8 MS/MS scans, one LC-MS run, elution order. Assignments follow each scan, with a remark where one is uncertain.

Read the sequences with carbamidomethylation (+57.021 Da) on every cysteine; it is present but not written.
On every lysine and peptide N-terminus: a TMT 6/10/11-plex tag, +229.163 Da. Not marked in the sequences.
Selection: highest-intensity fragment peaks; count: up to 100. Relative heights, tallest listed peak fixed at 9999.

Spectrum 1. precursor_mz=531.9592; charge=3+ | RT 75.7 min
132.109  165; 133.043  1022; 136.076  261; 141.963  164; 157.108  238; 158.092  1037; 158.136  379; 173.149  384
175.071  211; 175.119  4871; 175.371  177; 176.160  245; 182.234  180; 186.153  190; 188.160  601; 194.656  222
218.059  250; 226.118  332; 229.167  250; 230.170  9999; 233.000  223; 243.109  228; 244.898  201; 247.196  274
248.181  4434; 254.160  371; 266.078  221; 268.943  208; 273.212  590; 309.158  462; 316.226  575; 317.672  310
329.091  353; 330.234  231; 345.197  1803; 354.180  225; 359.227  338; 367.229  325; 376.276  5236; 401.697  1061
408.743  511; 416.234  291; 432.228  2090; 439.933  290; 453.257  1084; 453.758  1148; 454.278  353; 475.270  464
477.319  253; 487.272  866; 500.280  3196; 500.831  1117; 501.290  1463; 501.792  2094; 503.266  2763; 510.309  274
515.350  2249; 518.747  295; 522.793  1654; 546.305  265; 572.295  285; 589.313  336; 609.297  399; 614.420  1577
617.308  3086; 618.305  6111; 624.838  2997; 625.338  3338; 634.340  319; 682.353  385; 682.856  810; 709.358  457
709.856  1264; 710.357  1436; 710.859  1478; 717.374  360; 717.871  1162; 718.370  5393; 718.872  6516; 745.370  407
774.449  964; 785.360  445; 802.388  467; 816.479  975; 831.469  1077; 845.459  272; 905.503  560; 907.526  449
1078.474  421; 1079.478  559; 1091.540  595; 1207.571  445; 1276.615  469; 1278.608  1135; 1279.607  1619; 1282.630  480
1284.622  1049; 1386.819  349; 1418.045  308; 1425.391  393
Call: DSANQGCVRK with an M+1 precursor
Certainty: 99%
PTMs: only the fixed ones; Chemical formula: C59[13C]8H115N19[15N]2O21S; Intensity explained: 37%; Backbone bonds with an ion: 8 of 9; Measured neutral mass: 1592.856 Da (M+1 peak)
Fragment assignments: 230.17 tag ion, 376.28 y1, 625.34 y9^2+ iso1, 617.31 b4, 624.84 y9^2+, 503.27 b3, 515.35 y2-17, 432.23 b2, 345.20 b1, 614.42 y3-17, 831.47 y5-17, 133.04 C(cam) immonium, 774.45 y4-17, 316.23 y3^2+, 802.39 b6, 475.27 a3, 785.36 b6-17, 745.37 b5, 609.30 b9^2+, 717.37 a5, 589.31 a4, 416.23 y5-17^2+

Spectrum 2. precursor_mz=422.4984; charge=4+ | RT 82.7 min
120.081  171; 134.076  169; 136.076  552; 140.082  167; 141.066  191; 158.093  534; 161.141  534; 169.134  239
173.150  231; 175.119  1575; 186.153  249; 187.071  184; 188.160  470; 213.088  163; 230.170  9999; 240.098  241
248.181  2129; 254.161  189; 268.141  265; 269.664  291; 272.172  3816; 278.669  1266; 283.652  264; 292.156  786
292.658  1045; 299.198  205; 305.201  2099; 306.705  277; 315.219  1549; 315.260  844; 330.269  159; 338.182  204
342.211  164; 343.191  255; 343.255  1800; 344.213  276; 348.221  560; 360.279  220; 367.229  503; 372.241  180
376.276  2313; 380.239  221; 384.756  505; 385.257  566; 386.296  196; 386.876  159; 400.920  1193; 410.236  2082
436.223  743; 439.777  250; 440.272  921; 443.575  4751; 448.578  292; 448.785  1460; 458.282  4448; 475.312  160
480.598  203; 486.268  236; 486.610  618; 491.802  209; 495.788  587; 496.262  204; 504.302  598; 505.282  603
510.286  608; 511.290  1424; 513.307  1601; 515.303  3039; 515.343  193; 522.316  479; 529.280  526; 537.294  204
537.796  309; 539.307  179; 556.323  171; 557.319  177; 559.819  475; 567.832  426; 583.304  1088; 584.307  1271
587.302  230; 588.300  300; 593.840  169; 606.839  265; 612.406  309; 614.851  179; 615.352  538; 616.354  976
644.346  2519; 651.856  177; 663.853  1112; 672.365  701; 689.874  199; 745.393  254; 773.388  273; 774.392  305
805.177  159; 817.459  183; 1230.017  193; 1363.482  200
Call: LDGEEQRPRK with an M+1 precursor
Certainty: 99%
PTMs: only the fixed ones; Chemical formula: C66[13C]8H126N20[15N]2O22; Intensity explained: 52%; Backbone bonds with an ion: 7 of 9; Measured neutral mass: 1685.964 Da (M+1 peak)
Fragment assignments: 230.17 tag ion, 458.28 b2, 515.30 b3, 644.35 b4, 376.28 y1, 305.20 y5^3+, 410.24 y8^3+, 343.26 b1, 513.31 y6-17^2+, 315.22 y3^2+, 448.79 y5-17^2+, 663.85 y9-17^2+, 616.35 a4, 440.27 b2-18, 315.26 a1, 672.37 y9^2+, 385.26 y4-17^2+ iso1, 615.35 y8^2+ iso1, 529.28 b7^2+, 384.76 y4-17^2+, 612.41 y3-17, 774.39 b5 iso1, 448.58 y9^3+, 306.71 y3-17^2+, 773.39 b5, 745.39 a5, 614.85 y8^2+

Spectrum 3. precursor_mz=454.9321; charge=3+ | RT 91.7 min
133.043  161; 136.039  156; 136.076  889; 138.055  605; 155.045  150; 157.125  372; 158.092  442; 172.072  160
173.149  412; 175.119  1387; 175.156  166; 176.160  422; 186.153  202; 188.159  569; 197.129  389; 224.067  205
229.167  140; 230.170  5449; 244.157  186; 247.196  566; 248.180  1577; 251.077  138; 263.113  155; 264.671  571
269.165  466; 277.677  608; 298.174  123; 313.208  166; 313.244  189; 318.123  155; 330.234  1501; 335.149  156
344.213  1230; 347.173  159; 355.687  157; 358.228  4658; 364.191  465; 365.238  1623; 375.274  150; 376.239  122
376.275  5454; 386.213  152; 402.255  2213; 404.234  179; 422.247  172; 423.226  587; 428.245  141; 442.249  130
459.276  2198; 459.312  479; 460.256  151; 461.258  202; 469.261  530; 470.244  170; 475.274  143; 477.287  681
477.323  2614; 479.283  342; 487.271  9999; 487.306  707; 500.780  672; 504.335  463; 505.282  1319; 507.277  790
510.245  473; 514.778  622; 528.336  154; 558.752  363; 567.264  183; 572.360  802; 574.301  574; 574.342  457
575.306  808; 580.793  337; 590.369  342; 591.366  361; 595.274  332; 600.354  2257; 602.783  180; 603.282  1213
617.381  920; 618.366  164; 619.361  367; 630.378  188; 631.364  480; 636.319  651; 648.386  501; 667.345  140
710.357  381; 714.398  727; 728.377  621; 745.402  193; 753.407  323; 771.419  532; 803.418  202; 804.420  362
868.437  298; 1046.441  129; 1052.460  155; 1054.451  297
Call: QELNGNTK with an M+1 precursor
Certainty: 99%
PTMs: only the fixed ones; Chemical formula: C52[13C]8H102N14[15N]2O19; Intensity explained: 54%; Backbone bonds with an ion: 7 of 7; Measured neutral mass: 1361.774 Da (M+1 peak)
Fragment assignments: 487.27 b2, 376.28 y1, 230.17 tag ion, 358.23 b1, 477.32 y2, 600.35 b3, 459.28 a2, 330.23 a1, 572.36 a3, 714.40 b4, 771.42 b5, 469.26 b2-18, 648.39 y4, 631.36 y4-17, 459.31 y2-18, 574.34 y3-17, 591.37 y3, 753.41 b5-18, 868.44 b6-17, 745.40 y5-17, 630.38 y4-18, 470.24 b2-17, 172.07 int. NG

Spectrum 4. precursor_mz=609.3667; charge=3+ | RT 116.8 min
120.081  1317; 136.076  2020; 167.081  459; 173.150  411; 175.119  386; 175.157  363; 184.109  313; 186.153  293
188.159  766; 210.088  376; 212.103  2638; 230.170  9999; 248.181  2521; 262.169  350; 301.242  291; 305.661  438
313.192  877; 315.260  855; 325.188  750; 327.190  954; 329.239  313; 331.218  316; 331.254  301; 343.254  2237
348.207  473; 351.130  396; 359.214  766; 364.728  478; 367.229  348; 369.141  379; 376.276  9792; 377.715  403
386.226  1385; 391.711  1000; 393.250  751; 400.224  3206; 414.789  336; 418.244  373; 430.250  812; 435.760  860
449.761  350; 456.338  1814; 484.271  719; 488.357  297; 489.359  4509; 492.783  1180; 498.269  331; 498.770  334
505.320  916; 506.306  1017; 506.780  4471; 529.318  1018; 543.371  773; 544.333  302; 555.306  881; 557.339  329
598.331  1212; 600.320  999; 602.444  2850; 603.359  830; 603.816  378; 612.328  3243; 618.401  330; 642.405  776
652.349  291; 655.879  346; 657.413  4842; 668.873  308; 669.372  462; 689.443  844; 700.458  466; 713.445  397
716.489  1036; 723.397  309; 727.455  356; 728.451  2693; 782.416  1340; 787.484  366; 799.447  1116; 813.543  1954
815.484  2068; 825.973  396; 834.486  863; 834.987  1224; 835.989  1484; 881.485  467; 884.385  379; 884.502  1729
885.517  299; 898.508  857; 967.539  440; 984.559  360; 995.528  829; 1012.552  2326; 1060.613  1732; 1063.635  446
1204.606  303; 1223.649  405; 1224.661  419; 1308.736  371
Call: HRFEVNPNLIK with an M+1 precursor
Certainty: 99%
PTMs: only the fixed ones; Chemical formula: C78[13C]8H139N21[15N]2O20; Intensity explained: 55%; Backbone bonds with an ion: 9 of 10; Measured neutral mass: 1825.078 Da (M+1 peak)
Fragment assignments: 230.17 tag ion, 376.28 y1, 489.36 y2, 506.78 b6^2+, 612.33 b8^2+, 400.22 b4^2+, 602.44 y3, 212.10 int. NP, 1012.55 b6, 813.54 y5, 782.42 b4-17, 120.08 F immonium, 799.45 b4, 716.49 y4, 506.31 b2-17, 391.71 b4-17^2+, 327.19 b3-17^2+, 505.32 b2-18, 555.31 b7^2+, 898.51 b5, 603.36 prec-17^3+, 995.53 b6-17, 642.41 a3, 325.19 int. PNL, 881.49 b5-17, 669.37 b9^2+ iso1, 1224.66 b8 iso1, 1223.65 b8, 603.82 b8-17^2+, 984.56 a6, 262.17 b2^2+, 449.76 b5^2+, 367.23 b1, 498.77 b6-17^2+ iso1, 498.27 b6-17^2+, 184.11 int. NP-28, 668.87 b9^2+

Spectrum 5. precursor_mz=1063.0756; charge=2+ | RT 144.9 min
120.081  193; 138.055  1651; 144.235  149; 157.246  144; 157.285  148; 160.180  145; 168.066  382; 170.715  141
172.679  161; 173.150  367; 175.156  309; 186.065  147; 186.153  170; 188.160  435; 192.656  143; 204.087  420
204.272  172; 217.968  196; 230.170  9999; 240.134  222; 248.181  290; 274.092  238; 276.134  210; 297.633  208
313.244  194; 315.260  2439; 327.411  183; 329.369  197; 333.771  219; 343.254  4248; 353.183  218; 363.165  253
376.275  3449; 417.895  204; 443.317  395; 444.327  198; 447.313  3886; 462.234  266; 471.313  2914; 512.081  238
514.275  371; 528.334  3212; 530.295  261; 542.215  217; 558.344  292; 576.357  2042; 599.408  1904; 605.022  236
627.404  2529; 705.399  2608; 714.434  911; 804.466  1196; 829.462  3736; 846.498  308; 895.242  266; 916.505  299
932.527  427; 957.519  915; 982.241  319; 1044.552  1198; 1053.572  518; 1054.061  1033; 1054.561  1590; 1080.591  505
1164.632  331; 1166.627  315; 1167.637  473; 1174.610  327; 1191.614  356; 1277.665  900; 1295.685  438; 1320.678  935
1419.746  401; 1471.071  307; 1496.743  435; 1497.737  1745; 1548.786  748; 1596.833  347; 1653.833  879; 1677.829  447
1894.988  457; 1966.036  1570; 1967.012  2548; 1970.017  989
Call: LQGVSDQSFQVEEAK with an M+2 precursor
Certainty: 80%
Close rivals: LQGVSDQSFQ(deam)VEEAK with an M+1 precursor (15%)
The 1 Da shift has two readings: isotope or deamidation.
Measured neutral mass: 2124.137 Da (M+2 peak)
Fragment assignments (top candidate): 230.17 tag ion, 343.25 b1, 447.31 y2, 829.46 b6, 376.28 y1, 528.33 b3, 471.31 b2, 705.40 y4, 627.40 b4, 315.26 a1, 576.36 y3, 599.41 a4, 1497.74 y11 iso1, 1044.55 b8, 804.47 y5, 957.52 b7, 714.43 b5, 1277.67 y9-17, 1167.64 y8 iso1, 1496.74 y11, 932.53 y6, 443.32 a2, 1191.61 b9, 1166.63 y8, 558.34 y3-18, 462.23 int. SFQV, 363.17 int. QSF, 276.13 int. FQ, 120.08 F immonium

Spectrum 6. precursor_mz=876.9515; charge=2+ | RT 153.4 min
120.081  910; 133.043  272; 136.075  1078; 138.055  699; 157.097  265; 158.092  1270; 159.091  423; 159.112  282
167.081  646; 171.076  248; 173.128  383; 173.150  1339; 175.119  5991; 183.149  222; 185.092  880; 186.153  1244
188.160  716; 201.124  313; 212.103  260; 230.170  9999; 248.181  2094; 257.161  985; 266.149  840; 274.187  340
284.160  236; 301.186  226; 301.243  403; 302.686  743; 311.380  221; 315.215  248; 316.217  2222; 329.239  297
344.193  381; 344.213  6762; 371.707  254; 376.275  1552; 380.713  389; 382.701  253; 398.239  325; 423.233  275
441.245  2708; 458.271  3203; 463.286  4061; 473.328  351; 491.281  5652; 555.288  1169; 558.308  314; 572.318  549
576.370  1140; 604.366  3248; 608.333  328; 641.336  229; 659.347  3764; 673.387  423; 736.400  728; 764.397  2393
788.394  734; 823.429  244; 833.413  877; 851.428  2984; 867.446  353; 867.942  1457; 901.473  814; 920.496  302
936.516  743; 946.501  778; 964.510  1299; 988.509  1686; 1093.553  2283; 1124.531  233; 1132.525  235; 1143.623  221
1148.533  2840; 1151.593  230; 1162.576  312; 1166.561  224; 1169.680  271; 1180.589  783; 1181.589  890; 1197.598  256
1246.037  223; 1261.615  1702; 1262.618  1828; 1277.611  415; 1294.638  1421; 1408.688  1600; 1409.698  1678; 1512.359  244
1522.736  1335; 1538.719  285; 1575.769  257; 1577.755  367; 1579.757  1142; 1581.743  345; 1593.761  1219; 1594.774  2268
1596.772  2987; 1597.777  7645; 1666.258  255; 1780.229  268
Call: NFLCSLESNPSVR with an M+1 precursor
Certainty: 99%
PTMs: only the fixed ones; Chemical formula: C72[13C]4H123N20[15N]O24S; Intensity explained: 71%; Backbone bonds with an ion: 11 of 12; Measured neutral mass: 1751.888 Da (M+1 peak)
Fragment assignments: 230.17 tag ion, 344.21 b1, 175.12 y1, 491.28 b2, 463.29 a2, 659.35 y6, 604.37 b3, 458.27 y4, 851.43 b5, 1148.53 y10, 441.25 y4-17, 764.40 b4, 1093.55 b7, 316.22 a1, 1262.62 y11 iso1, 1261.62 y11, 988.51 y9, 1409.70 y12 iso1, 1408.69 y12, 867.94 prec-17^2+, 1294.64 b9, 964.51 b6, 158.09 y1-17, 555.29 y5-17, 576.37 a3, 257.16 y2-17, 120.08 F immonium, 1181.59 b8 iso1, 185.09 int. PS, 833.41 b5-18, 266.15 int. PSV-18, 901.47 y8, 1180.59 b8, 946.50 b6-18, 936.52 a6, 788.39 y7, 736.40 a4, 167.08 int. PS-18, 572.32 y5, 1277.61 b9-17, 173.13 int. SL-28, 344.19 y3-17, 867.45 prec-18^2+, 274.19 y2, 201.12 int. SL, 1162.58 b8-18, 133.04 C(cam) immonium, 157.10 int. PS-28, 212.10 int. NP, 823.43 a5, 284.16 int. PSV, 641.34 y6-18

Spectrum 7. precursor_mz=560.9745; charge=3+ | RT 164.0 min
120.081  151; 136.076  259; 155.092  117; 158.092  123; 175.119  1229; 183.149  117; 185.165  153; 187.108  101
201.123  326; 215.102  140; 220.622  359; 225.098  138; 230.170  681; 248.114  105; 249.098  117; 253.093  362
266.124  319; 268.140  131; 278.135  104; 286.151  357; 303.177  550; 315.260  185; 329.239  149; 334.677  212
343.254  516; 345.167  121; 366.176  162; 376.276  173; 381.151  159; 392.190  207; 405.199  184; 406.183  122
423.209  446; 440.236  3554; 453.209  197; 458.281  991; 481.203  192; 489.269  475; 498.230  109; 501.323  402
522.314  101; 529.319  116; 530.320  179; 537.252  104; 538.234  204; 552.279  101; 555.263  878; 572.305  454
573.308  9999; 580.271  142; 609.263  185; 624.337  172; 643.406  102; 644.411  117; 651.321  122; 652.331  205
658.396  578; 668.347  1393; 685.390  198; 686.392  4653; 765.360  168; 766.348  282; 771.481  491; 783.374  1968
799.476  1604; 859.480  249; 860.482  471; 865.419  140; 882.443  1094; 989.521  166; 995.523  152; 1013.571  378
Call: LDDLLVDLDHQR
Certainty: 99%
PTMs: only the fixed ones; Chemical formula: C70[13C]4H122N19[15N]O24; Intensity explained: 85%; Backbone bonds with an ion: 11 of 11; Measured neutral mass: 1679.902 Da
Fragment assignments: 573.31 b3, 686.39 b4, 440.24 y3, 783.37 y6, 799.48 b5, 668.35 y5, 175.12 y1, 882.44 y7, 458.28 b2, 555.26 y4, 230.17 tag ion, 658.40 a4, 303.18 y2, 343.25 b1, 771.48 a5, 423.21 y3-17, 1013.57 b7, 253.09 int. DH, 220.62 y3^2+, 286.15 y2-17, 266.12 int. HQ, 766.35 y6-17, 334.68 y5^2+, 392.19 y6^2+, 538.23 y4-17, 481.20 int. DLDH, 315.26 a1, 765.36 y6-18, 366.18 int. LDH, 381.15 int. DHQ, 995.52 y8, 865.42 y7-17, 215.10 int. VD, 225.10 int. DH-28, 158.09 y1-17, 651.32 y5-17, 278.14 y4^2+, 537.25 y4-18, 187.11 int. VD-28

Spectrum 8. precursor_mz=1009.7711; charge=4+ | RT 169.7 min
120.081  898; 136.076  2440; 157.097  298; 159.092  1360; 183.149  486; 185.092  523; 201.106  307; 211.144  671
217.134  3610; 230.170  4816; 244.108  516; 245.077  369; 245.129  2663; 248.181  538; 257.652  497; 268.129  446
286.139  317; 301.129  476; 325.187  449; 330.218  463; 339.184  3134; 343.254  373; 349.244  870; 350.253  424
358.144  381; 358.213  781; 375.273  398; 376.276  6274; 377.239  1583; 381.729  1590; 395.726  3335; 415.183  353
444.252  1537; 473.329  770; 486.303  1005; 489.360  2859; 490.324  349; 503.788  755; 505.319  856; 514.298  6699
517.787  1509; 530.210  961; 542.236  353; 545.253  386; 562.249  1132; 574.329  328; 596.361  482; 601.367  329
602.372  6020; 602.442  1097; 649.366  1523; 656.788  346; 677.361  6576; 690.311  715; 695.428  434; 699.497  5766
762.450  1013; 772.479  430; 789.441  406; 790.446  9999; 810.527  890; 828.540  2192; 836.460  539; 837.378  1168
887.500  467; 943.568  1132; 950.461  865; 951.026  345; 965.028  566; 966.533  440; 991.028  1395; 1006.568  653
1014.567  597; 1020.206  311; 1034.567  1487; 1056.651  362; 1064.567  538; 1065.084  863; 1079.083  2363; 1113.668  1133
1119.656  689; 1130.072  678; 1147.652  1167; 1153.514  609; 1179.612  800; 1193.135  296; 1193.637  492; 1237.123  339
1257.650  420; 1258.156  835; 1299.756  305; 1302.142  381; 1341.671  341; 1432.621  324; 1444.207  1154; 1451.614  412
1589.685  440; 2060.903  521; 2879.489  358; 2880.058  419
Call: FHYLPFLPSTEDVYDCRVEHWGLDEPLLK with an M+2 precursor
Certainty: 99%
PTMs: only the fixed ones; Chemical formula: C183[13C]8H279N41[15N]2O51S; Intensity explained: 74%; Backbone bonds with an ion: 20 of 28; Measured neutral mass: 4035.055 Da (M+2 peak)
Fragment assignments: 790.45 b4, 514.30 b2, 677.36 b3, 376.28 y1, 699.50 y4, 230.17 tag ion, 217.13 int. PF-28, 395.73 b4^2+, 339.18 b3^2+, 489.36 y2, 245.13 int. PF, 136.08 Y immonium, 828.54 y5, 377.24 b1, 444.25 b5^2+, 649.37 a3, 517.79 b6^2+, 1034.57 b6, 991.03 y14^2+, 159.09 W immonium, 1147.65 b7, 1444.21 y22^2+, 1113.67 y8, 943.57 y6, 602.44 y3, 762.45 a4, 486.30 a2, 530.21 int. PSTED, 120.08 F immonium, 810.53 y5-18, 349.24 a1, 1179.61 y17^2+, 358.21 int. LPF, 1119.66 a7, 1130.07 y16^2+, 211.14 int. LP, 1006.57 a6, 185.09 int. PS, 244.11 int. WG, 257.65 b2^2+, 183.15 int. LP-28, 301.13 int. HY, 887.50 b5, 268.13 int. PST-18, 350.25 y4^2+, 545.25 int. CRVE, 245.08 int. ED, 1056.65 y7, 415.18 int. PSTE, 1237.12 y18^2+, 574.33 b7^2+, 286.14 int. PST, 1299.76 y9, 157.10 int. PS-28

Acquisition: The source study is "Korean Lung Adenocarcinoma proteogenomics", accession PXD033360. Organism of origin: Homo sapiens. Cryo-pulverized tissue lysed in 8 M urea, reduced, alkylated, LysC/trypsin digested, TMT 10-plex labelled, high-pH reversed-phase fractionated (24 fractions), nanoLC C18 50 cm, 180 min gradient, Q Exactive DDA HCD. The proteins were cleaved with trypsin. Acquisition: HCD on Q Exactive.